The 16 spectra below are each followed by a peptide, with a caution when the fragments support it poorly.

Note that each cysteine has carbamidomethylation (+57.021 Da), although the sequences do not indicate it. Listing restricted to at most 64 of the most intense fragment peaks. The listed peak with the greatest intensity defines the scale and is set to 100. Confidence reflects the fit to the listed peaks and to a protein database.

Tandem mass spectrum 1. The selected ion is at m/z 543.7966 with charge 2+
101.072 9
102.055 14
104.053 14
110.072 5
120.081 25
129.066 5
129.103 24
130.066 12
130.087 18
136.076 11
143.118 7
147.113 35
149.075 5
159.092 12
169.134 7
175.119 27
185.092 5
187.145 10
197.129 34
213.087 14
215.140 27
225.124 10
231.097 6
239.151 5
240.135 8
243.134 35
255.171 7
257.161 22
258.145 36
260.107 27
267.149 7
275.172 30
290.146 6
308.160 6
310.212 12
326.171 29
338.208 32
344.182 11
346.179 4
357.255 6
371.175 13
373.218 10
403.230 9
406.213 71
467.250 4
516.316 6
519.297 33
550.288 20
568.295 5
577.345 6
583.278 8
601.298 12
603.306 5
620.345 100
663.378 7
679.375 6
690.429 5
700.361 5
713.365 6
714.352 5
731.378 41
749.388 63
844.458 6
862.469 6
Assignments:
| m/z | ion |
|---|---|
| 147.113 | y1 +K |
| 275.172 | y2 +Q |
| 406.213 | y3 +M |
| 519.297 | y4 +I |
| 620.345 | y5 +T |
| 749.388 | y6 +E |
| 862.469 | y7 +L |
| 225.124 | b2 +[Gln->pyro-Glu]-QL |
| 338.208 | b3 +L |
| 467.250 | b4 +E |
| 568.295 | b5 +T |
| 129.103 | y1-H2O |
| 130.087 | y1-NH3 |
| 257.161 | y2-H2O |
| 258.145 | y2-NH3 |
| 731.378 | y6-H2O |
| 844.458 | y7-H2O |
| 550.288 | b5-H2O |
| 663.378 | b6-H2O |
| 197.129 | a2 |
| 310.212 | a3 |
| 187.145 | internal TI-CO |
| 213.087 | internal ET-H2O |
| 215.140 | internal TI |
| 231.097 | internal ET |
| 243.134 | internal LE |
| 260.107 | internal MQ |
| 326.171 | internal LET-H2O |
| 344.182 | internal LET |
| 346.179 | internal TIM |
| 101.072 | immonium Q |
| 102.055 | immonium E |
| 104.053 | immonium M |
Putative peptide: [Gln->pyro-Glu]-QLLETIMQK
How sure: 0.99
Close rivals: none in contention
PTMs: cyclisation to pyroglutamate on the N-terminus
Backbone bonds with an ion: 7 of 8
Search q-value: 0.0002
From protein: Protein kinase, putative (Tb10.70.4100, Q38BR3)

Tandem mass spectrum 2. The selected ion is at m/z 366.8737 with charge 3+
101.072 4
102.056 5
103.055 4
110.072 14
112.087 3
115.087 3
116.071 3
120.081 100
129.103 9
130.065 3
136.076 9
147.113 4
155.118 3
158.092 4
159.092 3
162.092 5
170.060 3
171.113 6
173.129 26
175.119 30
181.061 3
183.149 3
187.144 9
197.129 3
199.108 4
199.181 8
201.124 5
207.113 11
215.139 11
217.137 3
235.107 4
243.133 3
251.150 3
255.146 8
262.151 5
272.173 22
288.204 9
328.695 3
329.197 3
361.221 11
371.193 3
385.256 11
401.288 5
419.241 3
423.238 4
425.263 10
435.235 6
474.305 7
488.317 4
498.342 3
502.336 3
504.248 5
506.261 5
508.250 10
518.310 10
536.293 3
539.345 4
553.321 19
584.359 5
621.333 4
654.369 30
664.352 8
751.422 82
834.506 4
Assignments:
| m/z | ion |
|---|---|
| 175.119 | y1 +R |
| 288.204 | y2 +L |
| 425.263 | y3 +H |
| 553.321 | y4 +Q |
| 654.369 | y5 +T |
| 751.422 | y6 +P |
| 235.107 | b2 +FS |
| 158.092 | y1-NH3 |
| 536.293 | y4-NH3 |
| 207.113 | a2 |
| 171.113 | internal PT-CO |
| 173.129 | internal SL-CO |
| 199.108 | internal PT |
| 201.124 | internal SL |
| 251.150 | internal HL |
| 101.072 | immonium Q |
| 110.072 | immonium H |
| 112.087 | immonium R-NH3 |
| 120.081 | immonium F |
Putative peptide: FSLPTQHLR
How sure: 0.99
Close rivals: none in contention
PTMs: none
Backbone bonds with an ion: 7 of 8
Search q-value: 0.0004
From protein: AAA ATPase, putative (Tb11.01.4940, Q382K0)

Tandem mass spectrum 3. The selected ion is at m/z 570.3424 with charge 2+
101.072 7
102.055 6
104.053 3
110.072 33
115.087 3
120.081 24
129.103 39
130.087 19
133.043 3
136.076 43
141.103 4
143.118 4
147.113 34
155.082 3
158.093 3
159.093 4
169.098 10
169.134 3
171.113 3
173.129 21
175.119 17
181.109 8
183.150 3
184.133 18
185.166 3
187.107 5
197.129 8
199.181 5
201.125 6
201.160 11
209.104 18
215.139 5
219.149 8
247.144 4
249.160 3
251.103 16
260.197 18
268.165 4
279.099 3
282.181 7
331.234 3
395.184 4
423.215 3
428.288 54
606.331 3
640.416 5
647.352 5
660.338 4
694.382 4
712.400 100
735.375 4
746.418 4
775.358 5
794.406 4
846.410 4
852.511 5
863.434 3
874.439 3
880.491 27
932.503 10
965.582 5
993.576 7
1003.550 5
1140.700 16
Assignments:
| m/z | ion |
|---|---|
| 147.113 | y1 +K |
| 260.197 | y2 +L |
| 331.234 | y3 +A |
| 428.288 | y4 +P |
| 712.400 | b6 |
| 880.491 | b8 +PA |
| 993.576 | b9 +L |
| 129.103 | y1-H2O |
| 130.087 | y1-NH3 |
| 965.582 | a9 |
| 282.181 | internal PAL |
Putative peptide: VRDLLDPALK
How sure: 0.90
Close rivals: none in contention
PTMs: none
Backbone bonds with an ion: 4 of 9
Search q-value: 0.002
From protein: Kinesin-like protein (Tb08.26A17.630, Q57XC6)

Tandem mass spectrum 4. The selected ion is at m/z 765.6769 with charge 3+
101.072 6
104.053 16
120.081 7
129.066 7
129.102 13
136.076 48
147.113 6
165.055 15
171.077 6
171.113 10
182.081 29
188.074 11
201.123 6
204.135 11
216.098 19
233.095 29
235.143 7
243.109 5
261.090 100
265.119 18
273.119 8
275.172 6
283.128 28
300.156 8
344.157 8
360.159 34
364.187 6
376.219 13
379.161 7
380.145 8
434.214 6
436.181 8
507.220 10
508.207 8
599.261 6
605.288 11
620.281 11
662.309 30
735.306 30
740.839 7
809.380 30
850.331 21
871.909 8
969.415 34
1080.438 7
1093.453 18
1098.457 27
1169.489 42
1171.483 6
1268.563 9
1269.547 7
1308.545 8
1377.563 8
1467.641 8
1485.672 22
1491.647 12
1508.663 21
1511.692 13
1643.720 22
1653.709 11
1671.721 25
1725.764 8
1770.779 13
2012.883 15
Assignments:
| m/z | ion |
|---|---|
| 182.081 | y1 +Y |
| 283.128 | y2 +T |
| 434.214 | b3 +YNR |
| 620.281 | b5 +AD |
| 735.306 | b6 +D |
| 850.331 | b7 +D |
| 1093.453 | b9 +KD |
| 1308.545 | b11 +SQ |
| 1508.663 | b13 +SL |
| 1671.721 | b14 +Y |
| 1770.779 | b15 +V |
| 2012.883 | b18 +AGN |
| 265.119 | y2-H2O |
| 379.161 | y3-H2O |
| 380.145 | y3-NH3 |
| 436.181 | y4-H2O |
| 507.220 | y5-H2O |
| 508.207 | y5-NH3 |
| 261.090 | b2-NH3 |
| 1377.563 | b12-H2O |
| 1491.647 | b13-NH3 |
| 1653.709 | b14-H2O |
| 1643.720 | a14 |
| 129.066 | internal AG |
| 171.113 | internal VA |
| 201.123 | internal SL |
| 216.098 | internal SQ |
| 243.109 | internal AGN |
| 273.119 | internal GNT |
| 344.157 | internal AGNT |
| 364.187 | internal SLY |
| 101.072 | immonium Q |
| 136.076 | immonium Y |
Putative peptide: YNRADDDKDSQSLYVAGNTY
How sure: 0.99
Close rivals: none in contention
PTMs: none
Backbone bonds with an ion: 11 of 19
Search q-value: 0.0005
From protein: Fructose-bisphosphate aldolase, glycosomal (ALD, P07752)

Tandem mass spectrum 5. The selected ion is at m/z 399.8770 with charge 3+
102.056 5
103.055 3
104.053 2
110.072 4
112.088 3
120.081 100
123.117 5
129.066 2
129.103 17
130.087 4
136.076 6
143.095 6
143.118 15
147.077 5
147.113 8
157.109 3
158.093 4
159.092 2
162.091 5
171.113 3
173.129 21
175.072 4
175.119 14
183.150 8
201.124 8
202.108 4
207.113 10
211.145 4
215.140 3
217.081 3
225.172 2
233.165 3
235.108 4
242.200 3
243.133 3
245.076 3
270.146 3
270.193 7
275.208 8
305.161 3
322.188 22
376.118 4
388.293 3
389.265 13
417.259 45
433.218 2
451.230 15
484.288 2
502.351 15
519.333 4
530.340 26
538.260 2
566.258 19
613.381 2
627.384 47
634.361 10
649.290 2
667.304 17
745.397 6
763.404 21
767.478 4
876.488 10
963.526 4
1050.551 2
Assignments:
| m/z | ion |
|---|---|
| 147.113 | y1 +K |
| 275.208 | y2 +K |
| 388.293 | y3 +I |
| 519.333 | y4 +M |
| 634.361 | y5 +D |
| 763.404 | y6 +E |
| 876.488 | y7 +L |
| 963.526 | y8 +S |
| 1050.551 | y9 +S |
| 235.108 | b2 +FS |
| 129.103 | y1-H2O |
| 130.087 | y1-NH3 |
| 745.397 | y6-H2O |
| 207.113 | a2 |
| 376.118 | internal EDM |
| 102.056 | immonium E |
| 104.053 | immonium M |
| 120.081 | immonium F |
Putative peptide: FSSLEDMIKK
How sure: 0.99
Close rivals: none in contention
PTMs: none
Backbone bonds with an ion: 9 of 9
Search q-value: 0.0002
From protein: Post-transcriptional regulator MKT1 (MKT1, Q587E3)

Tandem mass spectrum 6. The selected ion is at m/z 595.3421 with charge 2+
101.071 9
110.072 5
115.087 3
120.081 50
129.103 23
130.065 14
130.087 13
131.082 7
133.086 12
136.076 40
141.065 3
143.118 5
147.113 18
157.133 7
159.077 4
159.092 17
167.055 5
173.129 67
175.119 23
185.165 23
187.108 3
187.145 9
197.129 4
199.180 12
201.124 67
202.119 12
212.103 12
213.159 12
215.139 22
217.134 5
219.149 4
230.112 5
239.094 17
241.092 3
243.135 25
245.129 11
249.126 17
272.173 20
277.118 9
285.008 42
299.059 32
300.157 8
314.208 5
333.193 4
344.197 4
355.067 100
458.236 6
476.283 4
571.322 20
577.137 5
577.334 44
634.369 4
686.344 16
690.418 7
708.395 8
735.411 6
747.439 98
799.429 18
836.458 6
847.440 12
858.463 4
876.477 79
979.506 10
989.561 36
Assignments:
| m/z | ion |
|---|---|
| 175.119 | y1 +R |
| 476.283 | y4 +STL |
| 577.334 | y5 +T |
| 690.418 | y6 +I |
| 747.439 | y7 +G |
| 876.477 | y8 +E |
| 989.561 | y9 +L |
| 201.124 | b2 +SL |
| 314.208 | b3 +L |
| 858.463 | y8-H2O |
| 173.129 | a2 |
| 300.157 | internal LEG |
Putative peptide: SLLEGITSTLR
How sure: 0.99
Close rivals: none in contention
PTMs: none
Backbone bonds with an ion: 7 of 10
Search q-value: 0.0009
From protein: inositol-polyphosphate 5-phosphatase (Tb11.02.4140, Q385E2)

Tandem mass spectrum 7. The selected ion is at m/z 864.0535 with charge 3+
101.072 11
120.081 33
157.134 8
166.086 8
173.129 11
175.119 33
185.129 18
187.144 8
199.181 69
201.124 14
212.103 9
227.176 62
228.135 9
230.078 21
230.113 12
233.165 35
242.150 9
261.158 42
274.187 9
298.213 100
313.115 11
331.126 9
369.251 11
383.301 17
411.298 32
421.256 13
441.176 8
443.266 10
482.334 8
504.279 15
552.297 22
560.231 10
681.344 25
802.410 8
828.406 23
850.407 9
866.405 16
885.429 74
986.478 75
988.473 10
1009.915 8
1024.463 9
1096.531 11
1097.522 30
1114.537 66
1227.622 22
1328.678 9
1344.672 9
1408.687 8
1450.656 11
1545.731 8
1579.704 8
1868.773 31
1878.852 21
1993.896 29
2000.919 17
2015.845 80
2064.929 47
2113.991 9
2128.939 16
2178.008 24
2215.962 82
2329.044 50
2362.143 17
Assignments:
| m/z | ion |
|---|---|
| 175.119 | y1 +R |
| 274.187 | y2 +V |
| 421.256 | y3 +F |
| 552.297 | y4 +M |
| 681.344 | y5 +E |
| 828.406 | y6 +F |
| 885.429 | y7 +G |
| 986.478 | y8 +T |
| 1114.537 | y9 +Q |
| 1227.622 | y10 +L |
| 1328.678 | y11 +T |
| 230.078 | b2 +DN |
| 331.126 | b3 +T |
| 560.231 | b5 +QT |
| 1096.531 | y9-H2O |
| 313.115 | b3-H2O |
| 441.176 | b4-H2O |
| 101.072 | immonium Q |
| 120.081 | immonium F |
Putative peptide: DNTQTSSNGGNDATLQTGFEMFVR
How sure: 0.99
Close rivals: none in contention
PTMs: none
Backbone bonds with an ion: 14 of 23
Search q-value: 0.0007
From protein: Uncharacterized protein (Tb03.48K5.60, Q582S6)

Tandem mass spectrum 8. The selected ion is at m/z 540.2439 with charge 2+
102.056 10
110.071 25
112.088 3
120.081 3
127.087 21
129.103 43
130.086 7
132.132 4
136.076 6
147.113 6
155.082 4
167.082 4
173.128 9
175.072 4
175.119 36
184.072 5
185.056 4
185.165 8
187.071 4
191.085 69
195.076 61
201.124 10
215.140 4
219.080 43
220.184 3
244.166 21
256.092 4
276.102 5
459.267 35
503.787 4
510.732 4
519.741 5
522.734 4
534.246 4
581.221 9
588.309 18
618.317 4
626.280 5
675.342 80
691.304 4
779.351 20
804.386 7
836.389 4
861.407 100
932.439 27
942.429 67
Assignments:
| m/z | ion |
|---|---|
| 175.119 | y1 +R |
| 459.267 | y4 +GNL |
| 588.309 | y5 +E |
| 675.342 | y6 +S |
| 804.386 | y7 +E |
| 861.407 | y8 +G |
| 932.439 | y9 +A |
| 219.080 | b2 +M[Oxidation]A |
| 276.102 | b3 +G |
| 155.082 | b2-CH4SO |
| 191.085 | a2 |
| 187.071 | internal GE |
| 102.056 | immonium E |
| 112.088 | immonium R-NH3 |
Putative peptide: M[Oxidation]AGESEGNLR
How sure: 0.99
Close rivals: none in contention
PTMs: oxidation on M1
Backbone bonds with an ion: 7 of 9
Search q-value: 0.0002
From protein: Valosin-containing protein homolog (Tb10.70.1190, Q38B27)

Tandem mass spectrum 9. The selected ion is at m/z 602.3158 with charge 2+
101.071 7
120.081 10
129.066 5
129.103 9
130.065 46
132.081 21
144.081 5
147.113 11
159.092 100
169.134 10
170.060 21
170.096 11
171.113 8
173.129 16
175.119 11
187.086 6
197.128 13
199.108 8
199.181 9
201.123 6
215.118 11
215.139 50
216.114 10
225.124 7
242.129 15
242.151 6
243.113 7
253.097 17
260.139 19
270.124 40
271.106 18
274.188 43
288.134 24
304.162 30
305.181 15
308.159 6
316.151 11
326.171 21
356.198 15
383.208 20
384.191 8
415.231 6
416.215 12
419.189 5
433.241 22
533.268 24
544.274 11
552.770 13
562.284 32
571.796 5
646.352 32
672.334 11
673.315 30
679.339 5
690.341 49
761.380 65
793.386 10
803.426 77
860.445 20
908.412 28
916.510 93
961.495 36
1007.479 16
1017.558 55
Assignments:
| m/z | ion |
|---|---|
| 175.119 | y1 +R |
| 274.188 | y2 +V |
| 533.268 | y5 +GSD |
| 646.352 | y6 +L |
| 761.380 | y7 +D |
| 860.445 | y8 +V |
| 961.495 | y9 +T |
| 225.124 | b2-H2O |
| 326.171 | b3-H2O |
| 215.139 | a2 |
| 316.151 | internal TVD |
Putative peptide: EITVDLGSDVR
How sure: 0.99
Close rivals: none in contention
PTMs: none
Backbone bonds with an ion: 7 of 10
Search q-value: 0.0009
From protein: ATP-dependent 6-phosphofructokinase (pfk, O15648)

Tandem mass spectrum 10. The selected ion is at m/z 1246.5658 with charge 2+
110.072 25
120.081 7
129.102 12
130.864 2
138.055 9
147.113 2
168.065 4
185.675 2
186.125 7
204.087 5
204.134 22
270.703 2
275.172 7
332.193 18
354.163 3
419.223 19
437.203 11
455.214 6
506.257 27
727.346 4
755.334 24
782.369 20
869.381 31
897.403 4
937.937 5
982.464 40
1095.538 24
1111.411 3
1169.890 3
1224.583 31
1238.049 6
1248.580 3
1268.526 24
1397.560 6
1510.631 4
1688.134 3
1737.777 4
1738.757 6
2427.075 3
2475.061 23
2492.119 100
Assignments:
| m/z | ion |
|---|---|
| 147.113 | y1 +K |
| 204.134 | y2 +G |
| 275.172 | y3 +A |
| 332.193 | y4 +G |
| 419.223 | y5 +S |
| 129.102 | y1-H2O |
| 186.125 | y2-H2O |
| 1238.049 | precursor-NH3++ |
| 2492.119 | precursor |
| 110.072 | immonium H |
| 120.081 | immonium F |
Putative peptide: DYMAFNGM[Oxidation]EHSLSVFKAESGAGK
How sure: 0.30
Close rivals: DYM[Oxidation]AFNGMEHSLSVFKAESGAGK, probability 0.25
Localization is not certain.

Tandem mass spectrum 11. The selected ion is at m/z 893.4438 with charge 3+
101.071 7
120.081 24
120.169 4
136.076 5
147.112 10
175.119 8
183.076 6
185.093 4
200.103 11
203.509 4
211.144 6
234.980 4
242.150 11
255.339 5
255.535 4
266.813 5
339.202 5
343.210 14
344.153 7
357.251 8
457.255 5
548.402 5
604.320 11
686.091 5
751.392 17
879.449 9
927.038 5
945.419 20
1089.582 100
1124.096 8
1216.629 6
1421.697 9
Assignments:
| m/z | ion |
|---|---|
| 175.119 | y1 +R |
| 343.210 | y3 +PA |
| 457.255 | y4 +N |
| 604.320 | y5 +F |
| 751.392 | y6 +F |
| 879.449 | y7 +Q |
| 1089.582 | y9 +PL |
| 1421.697 | y13 |
| 200.103 | b2 +AQ |
| 344.153 | b4 +GS |
| 945.419 | b11 |
| 183.076 | b2-NH3 |
| 211.144 | internal PL |
| 242.150 | internal IQ |
| 339.202 | internal PLQ |
| 101.071 | immonium Q |
| 120.081 | immonium F |
Putative peptide: AQGSGASSVAEIQASGSTPLQFFNPAR
How sure: 0.90
Close rivals: none in contention
PTMs: none
Backbone bonds with an ion: 11 of 26
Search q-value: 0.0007
From protein: Damage-control phosphatase ARMT1-like metal-binding domain-containing protein (Tb07.27E10.470, Q57ZG8)

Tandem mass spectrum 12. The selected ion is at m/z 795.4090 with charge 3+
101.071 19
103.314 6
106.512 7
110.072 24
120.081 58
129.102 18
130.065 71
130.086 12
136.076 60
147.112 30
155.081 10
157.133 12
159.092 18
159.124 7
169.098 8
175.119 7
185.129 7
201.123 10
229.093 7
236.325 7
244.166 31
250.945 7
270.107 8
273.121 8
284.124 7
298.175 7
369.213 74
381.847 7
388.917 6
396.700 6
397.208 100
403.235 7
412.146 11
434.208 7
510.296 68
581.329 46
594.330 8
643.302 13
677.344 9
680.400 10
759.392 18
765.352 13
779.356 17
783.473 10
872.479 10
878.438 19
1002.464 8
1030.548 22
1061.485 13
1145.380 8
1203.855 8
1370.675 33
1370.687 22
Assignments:
| m/z | ion |
|---|---|
| 147.112 | y1 +K |
| 759.392 | y6 |
| 872.479 | y7 +L |
| 1030.548 | y9 +SA |
| 1370.687 | y13 |
| 284.124 | b3 +[Gln->pyro-Glu]-QTA |
| 397.208 | b4 +I |
| 510.296 | b5 +I |
| 581.329 | b6 +A |
| 680.400 | b7 +V |
| 129.102 | y1-H2O |
| 130.086 | y1-NH3 |
| 369.213 | a4 |
| 270.107 | internal PGD |
| 101.071 | immonium Q |
| 136.076 | immonium Y |
Putative peptide: [Gln->pyro-Glu]-QTAIIAVYGNPGDASALQQDLQK
How sure: 0.90
Close rivals: none in contention
PTMs: cyclisation to pyroglutamate on the N-terminus
Backbone bonds with an ion: 10 of 22
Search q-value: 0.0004
From protein: Profilin (Q26734)

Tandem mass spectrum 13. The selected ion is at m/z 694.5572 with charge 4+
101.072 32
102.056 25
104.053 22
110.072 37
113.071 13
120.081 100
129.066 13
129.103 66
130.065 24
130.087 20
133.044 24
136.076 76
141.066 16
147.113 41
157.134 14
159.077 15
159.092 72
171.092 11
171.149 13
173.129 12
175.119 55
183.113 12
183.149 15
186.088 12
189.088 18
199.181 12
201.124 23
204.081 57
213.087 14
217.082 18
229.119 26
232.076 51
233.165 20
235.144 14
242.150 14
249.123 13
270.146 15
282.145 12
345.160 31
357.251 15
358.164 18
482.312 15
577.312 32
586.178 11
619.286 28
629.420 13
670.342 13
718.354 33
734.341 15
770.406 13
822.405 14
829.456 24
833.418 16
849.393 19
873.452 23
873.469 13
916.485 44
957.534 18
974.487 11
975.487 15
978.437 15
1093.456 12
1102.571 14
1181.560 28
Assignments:
| m/z | ion |
|---|---|
| 175.119 | y1 +R |
| 734.341 | y5 |
| 833.418 | y6 +V |
| 232.076 | b2 +CA |
| 345.160 | b3 +L |
| 670.342 | y5-CH4SO |
| 133.044 | a1 |
| 204.081 | a2 |
| 101.072 | immonium Q |
| 102.056 | immonium E |
| 104.053 | immonium M |
| 110.072 | immonium H |
| 120.081 | immonium F |
Putative peptide: CALFTDDEEM[Oxidation]KVEQTEVHM[Oxidation]QFR
How sure: 0.60
Close rivals: none in contention

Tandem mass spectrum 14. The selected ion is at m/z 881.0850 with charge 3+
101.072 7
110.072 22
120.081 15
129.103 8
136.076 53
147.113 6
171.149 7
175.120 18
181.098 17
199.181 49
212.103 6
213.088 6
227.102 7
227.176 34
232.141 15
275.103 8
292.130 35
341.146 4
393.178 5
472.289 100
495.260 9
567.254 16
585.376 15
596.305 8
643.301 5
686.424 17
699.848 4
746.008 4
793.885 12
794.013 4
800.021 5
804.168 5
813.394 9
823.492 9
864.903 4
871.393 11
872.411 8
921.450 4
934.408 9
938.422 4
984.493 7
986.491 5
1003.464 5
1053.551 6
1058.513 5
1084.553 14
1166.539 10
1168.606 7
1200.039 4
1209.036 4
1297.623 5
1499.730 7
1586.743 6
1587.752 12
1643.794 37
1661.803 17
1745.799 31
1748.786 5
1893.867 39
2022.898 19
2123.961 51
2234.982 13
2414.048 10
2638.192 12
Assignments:
| m/z | ion |
|---|---|
| 175.120 | y1 +R |
| 472.289 | y4 +PSL |
| 585.376 | y5 +I |
| 686.424 | y6 +T |
| 823.492 | y7 +H |
| 1053.551 | y9 +TE |
| 1168.606 | y10 +D |
| 1297.623 | y11 +E |
| 699.848 | y12++ +T |
| 1499.730 | y13 +T |
| 1586.743 | y14 +S |
| 793.885 | y14++ |
| 1893.867 | y16 +FC |
| 2022.898 | y17 +E |
| 2123.961 | y18 +T |
| 227.176 | b2 +LI |
| 864.903 | y15-H2O++ |
| 938.422 | y16-H2O++ |
| 1003.464 | y17-NH3++ |
| 2234.982 | y19-NH3 |
| 199.181 | a2 |
| 292.130 | internal YQ |
| 393.178 | internal YQT |
| 101.072 | immonium Q |
| 110.072 | immonium H |
| 120.081 | immonium F |
| 136.076 | immonium Y |
Putative peptide: LIYQTEFCSTTEDTEHTIPSLR
How sure: 0.99
Close rivals: none in contention
PTMs: only the fixed ones
Backbone bonds with an ion: 15 of 21
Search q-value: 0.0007
From protein: Fibronectin type-III domain-containing protein (Tb09.160.0650, Q38FX4)

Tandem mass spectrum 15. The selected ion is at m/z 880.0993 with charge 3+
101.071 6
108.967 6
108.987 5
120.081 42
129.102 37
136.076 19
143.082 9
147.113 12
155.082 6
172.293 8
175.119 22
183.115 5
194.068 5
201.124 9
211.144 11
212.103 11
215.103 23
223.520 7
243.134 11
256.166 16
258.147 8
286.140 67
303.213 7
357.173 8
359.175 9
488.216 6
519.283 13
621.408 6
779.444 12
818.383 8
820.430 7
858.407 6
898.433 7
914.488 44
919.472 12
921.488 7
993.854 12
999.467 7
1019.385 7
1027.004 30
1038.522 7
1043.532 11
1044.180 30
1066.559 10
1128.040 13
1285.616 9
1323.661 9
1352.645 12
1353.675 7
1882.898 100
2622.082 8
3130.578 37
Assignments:
| m/z | ion |
|---|---|
| 175.119 | y1 +R |
| 303.213 | y2 +K |
| 519.283 | y4 +SE |
| 779.444 | y6 +FL |
| 1352.645 | y11 |
| 898.433 | y15++ |
| 1882.898 | y16 +S |
| 1027.004 | y18++ +GI |
| 143.082 | b2 +AA |
| 256.166 | b3 +L |
| 357.173 | internal LEN |
| 120.081 | immonium F |
Putative peptide: AALENSGISLNDTDDLTEFLSEKR
How sure: 0.90
Close rivals: none in contention
PTMs: none
Backbone bonds with an ion: 10 of 23
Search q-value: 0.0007
From protein: Kinesin, putative (Tb06.26G9.930, Q587A5)

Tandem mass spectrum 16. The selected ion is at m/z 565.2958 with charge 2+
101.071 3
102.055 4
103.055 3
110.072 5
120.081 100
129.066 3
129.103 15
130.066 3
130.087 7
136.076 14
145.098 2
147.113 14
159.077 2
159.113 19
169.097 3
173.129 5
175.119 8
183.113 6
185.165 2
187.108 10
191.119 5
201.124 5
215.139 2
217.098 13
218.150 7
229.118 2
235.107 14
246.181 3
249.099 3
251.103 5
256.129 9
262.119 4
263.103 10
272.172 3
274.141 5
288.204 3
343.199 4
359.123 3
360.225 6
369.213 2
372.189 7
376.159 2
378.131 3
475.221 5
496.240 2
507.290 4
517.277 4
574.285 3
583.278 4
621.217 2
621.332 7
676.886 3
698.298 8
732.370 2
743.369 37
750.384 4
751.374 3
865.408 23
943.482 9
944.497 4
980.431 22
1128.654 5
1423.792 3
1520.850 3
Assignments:
| m/z | ion |
|---|---|
| 175.119 | y1 +R |
| 517.277 | y4 +VNE |
| 743.369 | y6 +PE |
| 372.189 | y6++ |
| 943.482 | y8 +SL |
| 187.108 | b2 +SV |
| 274.141 | b3 +S |
| 169.097 | b2-H2O |
| 256.129 | b3-H2O |
| 369.213 | b4-H2O |
| 159.113 | a2 |
| 102.055 | immonium E |
Putative peptide: SVSLPEVNER
How sure: 0.99
Close rivals: none in contention
PTMs: none
Backbone bonds with an ion: 5 of 9
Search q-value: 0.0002
From protein: Flagellar attachment zone protein 1 conserved domain-containing protein (TB927.1.4310, Q4GYE7)

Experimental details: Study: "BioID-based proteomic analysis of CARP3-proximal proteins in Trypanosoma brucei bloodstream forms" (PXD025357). Taxonomy: Trypanosoma brucei. The study asks which proteins lie close to the flagellar tip protein CARP3, which is needed for social motility and tsetse fly salivary gland colonization in Trypanosoma brucei. Proteolysis was carried out with trypsin. Mass spectrometer: Q Exactive. Note that fragments of known charge are reported as if singly charged.